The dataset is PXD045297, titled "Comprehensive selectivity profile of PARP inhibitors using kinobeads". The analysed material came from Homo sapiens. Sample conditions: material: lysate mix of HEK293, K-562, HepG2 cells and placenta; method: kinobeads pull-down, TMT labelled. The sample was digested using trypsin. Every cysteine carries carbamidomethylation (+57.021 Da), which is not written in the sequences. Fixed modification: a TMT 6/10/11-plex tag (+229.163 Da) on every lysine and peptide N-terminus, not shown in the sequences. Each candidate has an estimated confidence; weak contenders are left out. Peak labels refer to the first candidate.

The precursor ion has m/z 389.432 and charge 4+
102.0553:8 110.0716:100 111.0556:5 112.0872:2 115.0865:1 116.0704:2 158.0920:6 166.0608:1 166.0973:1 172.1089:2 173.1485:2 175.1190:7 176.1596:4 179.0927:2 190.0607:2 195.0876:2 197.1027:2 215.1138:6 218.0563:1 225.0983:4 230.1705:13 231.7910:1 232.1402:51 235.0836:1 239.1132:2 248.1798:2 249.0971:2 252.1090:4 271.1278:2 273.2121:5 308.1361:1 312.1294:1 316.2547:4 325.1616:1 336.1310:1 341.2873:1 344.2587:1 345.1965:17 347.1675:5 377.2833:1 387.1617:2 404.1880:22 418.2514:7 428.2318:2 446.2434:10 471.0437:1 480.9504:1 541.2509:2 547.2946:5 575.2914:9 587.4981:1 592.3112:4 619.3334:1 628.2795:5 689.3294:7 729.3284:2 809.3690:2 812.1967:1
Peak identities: 102.0553 [E immonium]; 110.0716 [H immonium]; 112.0872 [R-NH3 immonium]; 158.0920 [y1-NH3]; 175.1190 [y1]; 195.0876 [int(HG)]; 197.1027 [int(SH-CO)]; 215.1138 [y2-NH3]; 225.0983 [int(SH)]; 230.1705 [cleaved tag]; 232.1402 [y2]; 239.1132 [int(HT)]; 252.1090 [int(NH)]; 271.1278 [y5++]; 345.1965 [b1]; 347.1675 [y3]; 387.1617 [y4-NH3]; 404.1880 [y4]; 418.2514 [a2]; 428.2318 [b2-H2O]; 446.2434 [b2]; 541.2509 [y5]; 547.2946 [a3]; 575.2914 [b3]; 628.2795 [y6]; 689.3294 [b4]; 729.3284 [y7]; 809.3690 [b5-NH3]
What it could be:
#1 DTENHTSHGDGR, probability 99%
Theoretical neutral mass: 1553.7022 Da; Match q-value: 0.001; From protein: MAP/microtubule affinity-regulating kinase 3 (MARK3, P27448); Organism: Homo sapiens; Observed mass: 1553.699 Da; Order taken from the database: none